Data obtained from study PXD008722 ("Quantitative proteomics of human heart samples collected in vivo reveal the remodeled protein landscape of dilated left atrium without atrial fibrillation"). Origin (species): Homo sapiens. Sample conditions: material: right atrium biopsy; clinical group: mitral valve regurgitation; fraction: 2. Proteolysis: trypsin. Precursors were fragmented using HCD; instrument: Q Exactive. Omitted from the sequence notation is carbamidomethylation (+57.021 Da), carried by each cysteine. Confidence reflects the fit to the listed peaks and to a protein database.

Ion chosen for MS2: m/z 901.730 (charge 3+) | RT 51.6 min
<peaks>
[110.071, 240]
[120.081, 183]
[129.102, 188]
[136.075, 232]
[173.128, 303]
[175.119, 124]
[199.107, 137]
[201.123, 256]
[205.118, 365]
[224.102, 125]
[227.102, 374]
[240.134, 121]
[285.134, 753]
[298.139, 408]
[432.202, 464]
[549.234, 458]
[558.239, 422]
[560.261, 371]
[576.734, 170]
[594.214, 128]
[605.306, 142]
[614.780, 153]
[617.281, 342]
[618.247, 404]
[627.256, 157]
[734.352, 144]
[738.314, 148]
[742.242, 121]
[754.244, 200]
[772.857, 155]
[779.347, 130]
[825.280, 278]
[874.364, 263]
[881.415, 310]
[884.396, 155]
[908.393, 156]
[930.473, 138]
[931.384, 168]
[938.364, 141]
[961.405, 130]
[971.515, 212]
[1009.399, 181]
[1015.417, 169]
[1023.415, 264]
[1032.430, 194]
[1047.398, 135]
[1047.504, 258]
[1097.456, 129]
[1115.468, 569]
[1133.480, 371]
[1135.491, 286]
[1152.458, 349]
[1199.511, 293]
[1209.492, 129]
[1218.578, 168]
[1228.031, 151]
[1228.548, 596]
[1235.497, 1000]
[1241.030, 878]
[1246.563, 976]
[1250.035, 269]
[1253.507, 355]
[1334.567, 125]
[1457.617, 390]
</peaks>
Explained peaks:
| m/z | ion |
|---|---|
| 205.12 | y2 +VS |
| 1047.40 | y9 |
| 1457.62 | y13 |
| 285.13 | b2 +FH |
| 432.20 | b3 +F |
| 560.26 | b4 +Q |
| 617.28 | b5 +G |
| 874.36 | b7 +PC |
| 931.38 | b8 +G |
| 1032.43 | b9 +T |
| 1133.48 | b10 +T |
| 1246.56 | b11 +L |
| 1199.51 | b21²⁺ |
| 1250.04 | b22²⁺ +T |
| 1115.47 | b10-H2O |
| 558.24 | b10-H2O²⁺ |
| 1228.55 | b11-H2O |
| 614.78 | b11-H2O²⁺ |
| 1241.03 | b22-H2O²⁺ |
| 173.13 | internal TV-CO |
| 199.11 | internal PE-CO |
| 201.12 | internal TV |
| 227.10 | internal PE |
| 298.14 | internal PEA |
| 110.07 | imm(H) |
| 120.08 | imm(F) |
Proposed peptides:
1. FHFQGPCGTTLPEALACHEN[Deamidated]ETVS (prob. 0.90)
PTMs: deamidation on N20
Intensity explained: 55%
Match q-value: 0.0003
Organism: Homo sapiens
Measured neutral mass: 2702.168 Da